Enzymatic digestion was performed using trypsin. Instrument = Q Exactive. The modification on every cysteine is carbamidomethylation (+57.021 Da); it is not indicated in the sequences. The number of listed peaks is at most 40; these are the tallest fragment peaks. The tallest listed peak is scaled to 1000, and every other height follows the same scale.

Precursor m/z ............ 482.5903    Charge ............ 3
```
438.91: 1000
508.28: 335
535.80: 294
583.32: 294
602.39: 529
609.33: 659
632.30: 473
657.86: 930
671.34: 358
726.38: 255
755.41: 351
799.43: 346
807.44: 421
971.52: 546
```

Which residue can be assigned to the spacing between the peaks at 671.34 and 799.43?
Between the peaks lies a gap of 128.09, matching lysine (K), for which the residue mass is 128.09.

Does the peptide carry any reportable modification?
The answer is no.

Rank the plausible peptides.
MPFVATKYYKPT
Match probability: 99%

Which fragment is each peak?
438.91 y11^3+, 657.86 y11^2+, 609.33 y10^2+, 971.52 y8, 671.34 y5, 799.43 y6, 508.28 y4, 583.32 internal KYYK, 535.80 y9^2+